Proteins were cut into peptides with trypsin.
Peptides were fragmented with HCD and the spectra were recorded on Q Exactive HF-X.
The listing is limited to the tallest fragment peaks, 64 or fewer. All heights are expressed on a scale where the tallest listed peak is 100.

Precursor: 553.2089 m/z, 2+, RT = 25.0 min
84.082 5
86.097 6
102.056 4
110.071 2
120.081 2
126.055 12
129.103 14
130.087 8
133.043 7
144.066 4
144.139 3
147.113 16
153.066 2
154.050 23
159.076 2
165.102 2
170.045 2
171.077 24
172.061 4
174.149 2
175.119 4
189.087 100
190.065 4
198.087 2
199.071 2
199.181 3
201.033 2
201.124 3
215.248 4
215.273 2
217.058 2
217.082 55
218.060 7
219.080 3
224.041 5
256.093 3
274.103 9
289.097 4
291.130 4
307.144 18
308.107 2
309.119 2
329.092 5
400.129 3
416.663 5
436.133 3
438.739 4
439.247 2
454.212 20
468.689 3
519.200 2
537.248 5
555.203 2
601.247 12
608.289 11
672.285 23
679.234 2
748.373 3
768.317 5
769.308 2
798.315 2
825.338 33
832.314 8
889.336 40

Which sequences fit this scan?
SEGC[Carbamidomethyl]AM[Oxidation]FC[Carbamidomethyl]K [0.99]

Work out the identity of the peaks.
189.087 is a2; 217.082 is b2; 889.336 is y7; 825.338 is y7-CH4SO; 672.285 is y5; 454.212 is y3; 307.144 is y2; 147.113 is y1; 129.103 is y1-H2O; 601.247 is y4; 608.289 is y5-CH4SO; 274.103 is b3; 130.087 is y1-NH3; 832.314 is y6; 133.043 is Imm-C(cam); 218.060 is GC[Carbamidomethyl] internal; 537.248 is y4-CH4SO; 768.317 is y6-CH4SO; 84.082 is Imm-K-NH3; 416.663 is y6++; 102.056 is Imm-E; 289.097 is GC[Carbamidomethyl]A internal; 190.065 is GC[Carbamidomethyl]-CO internal; 436.133 is GC[Carbamidomethyl]AM[Oxidation] internal; 256.093 is b3-H2O; 219.080 is AM[Oxidation] internal; 120.081 is Imm-F; 308.107 is FC[Carbamidomethyl] internal; 199.071 is b2-H2O

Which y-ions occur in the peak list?
y1, y2, y3, y4, y5, y6 and y7.

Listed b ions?
b2 and b3.